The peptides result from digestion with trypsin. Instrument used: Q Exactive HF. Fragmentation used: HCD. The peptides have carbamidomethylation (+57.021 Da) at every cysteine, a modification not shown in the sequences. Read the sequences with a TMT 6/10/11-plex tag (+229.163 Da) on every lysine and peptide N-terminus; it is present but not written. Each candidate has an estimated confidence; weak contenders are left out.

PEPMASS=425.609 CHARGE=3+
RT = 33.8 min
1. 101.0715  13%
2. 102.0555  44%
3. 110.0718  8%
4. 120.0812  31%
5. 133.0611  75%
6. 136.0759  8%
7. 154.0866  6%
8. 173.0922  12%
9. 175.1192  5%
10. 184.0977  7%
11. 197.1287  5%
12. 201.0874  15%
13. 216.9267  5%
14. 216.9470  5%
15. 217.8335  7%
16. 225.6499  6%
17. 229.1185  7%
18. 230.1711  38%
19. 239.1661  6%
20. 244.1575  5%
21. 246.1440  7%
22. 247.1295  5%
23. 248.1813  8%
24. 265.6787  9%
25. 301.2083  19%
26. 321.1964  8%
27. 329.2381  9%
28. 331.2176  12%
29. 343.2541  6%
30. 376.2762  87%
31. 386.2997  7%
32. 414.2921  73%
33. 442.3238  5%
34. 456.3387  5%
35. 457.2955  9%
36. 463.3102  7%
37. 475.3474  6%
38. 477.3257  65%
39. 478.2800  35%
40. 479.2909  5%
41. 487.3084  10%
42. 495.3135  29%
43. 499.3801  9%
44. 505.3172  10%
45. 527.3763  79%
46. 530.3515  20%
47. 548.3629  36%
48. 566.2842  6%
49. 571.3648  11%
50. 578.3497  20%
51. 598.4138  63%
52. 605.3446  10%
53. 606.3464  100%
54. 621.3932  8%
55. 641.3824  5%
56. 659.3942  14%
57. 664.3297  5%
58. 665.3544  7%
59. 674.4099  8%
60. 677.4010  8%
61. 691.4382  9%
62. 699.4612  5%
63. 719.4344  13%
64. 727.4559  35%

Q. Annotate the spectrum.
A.
376.2762,y1 +K
477.3257,y2 +T
239.1661,y2^2+
548.3629,y3 +A
677.4010,y4 +E
301.2083,b1 +A
414.2921,b2 +L
527.3763,b3 +I
598.4138,b4 +A
727.4559,b5 +E
530.3515,y3-18
265.6787,y3-18^2+
659.3942,y4-18
479.2909,y7-17^2+
386.2997,a2
499.3801,a3
699.4612,a5
173.0922,int. AT
201.0874,int. AE
102.0555,imm. E
230.1711,whole tag

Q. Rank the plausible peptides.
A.
- ALIAEATK (prob. 99%)

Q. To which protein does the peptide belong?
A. Fatty acid synthase (Fasn, P12785), residues 1948 to 1955.

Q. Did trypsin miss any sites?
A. None.

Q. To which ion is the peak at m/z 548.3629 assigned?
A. The peak at m/z 548.3629 is assigned to y3, which represents the last 3 residues (ATK), charge 1+.

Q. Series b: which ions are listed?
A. b1, b2, b3, b4 and b5.